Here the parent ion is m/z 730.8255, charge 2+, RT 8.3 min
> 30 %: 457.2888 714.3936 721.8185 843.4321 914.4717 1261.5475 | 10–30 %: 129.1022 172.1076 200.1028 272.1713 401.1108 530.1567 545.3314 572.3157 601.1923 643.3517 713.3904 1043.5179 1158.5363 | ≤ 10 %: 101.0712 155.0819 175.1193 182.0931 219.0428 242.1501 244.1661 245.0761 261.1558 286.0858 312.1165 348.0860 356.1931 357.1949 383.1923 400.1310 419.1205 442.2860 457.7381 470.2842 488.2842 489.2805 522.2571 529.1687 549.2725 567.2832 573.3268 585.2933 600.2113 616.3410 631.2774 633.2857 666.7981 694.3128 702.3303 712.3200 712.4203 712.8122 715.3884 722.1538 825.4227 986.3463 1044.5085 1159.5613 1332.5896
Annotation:
ion	m/z
y_1	175.1193
y_2	272.1713
y_4	457.2888
y_5	572.3157
y_6	643.3517
y_7	714.3936
y_8	843.4321
y_9	914.4717
y_9^2	457.7381
y_10	1043.5179
y_10^2	522.2571
y_11	1158.5363
y_12	1261.5475
y_12^2	631.2774
y_13	1332.5896
y_13^2	666.7981
b_2	200.1028
y_8-H2O	825.4227
b_2-H2O	182.0931
b_3-NH3	286.0858
b_4-H2O	400.1310
b_4-NH3	401.1108
b_5-H2O	529.1687
b_5-NH3	530.1567
b_6-H2O	600.2113
b_6-NH3	601.1923
b_10-H2O	986.3463
a_1	101.0712
a_2	172.1076
prec-H2O^2	721.8185
internal-CD	219.0428
internal-DE	245.0761
internal-CDE	348.0860
internal-ACDE	419.1205
Call: QACDEAEAADGKPR - very strong, 99%
PTMs: none
Calculated mass: 1459.6362 Da
Mass error: +0.2 ppm
Explained intensity: 73%
Protein match: Methionine synthase (Amuc_1961, B2UNQ8)
Location: 145-158
Measured neutral mass: 1459.636 Da

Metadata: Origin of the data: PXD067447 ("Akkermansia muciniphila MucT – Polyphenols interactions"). The sample analysed here came from Akkermansia muciniphila ATCC BAA-835. The sample: strain: MucT (ATCC BAA-835); material: cells; medium: basal medium; treatment: vehicle control; time: 12 h. Protease: trypsin. Instrument used: Orbitrap Exploris 480. Fragmentation used: HCD.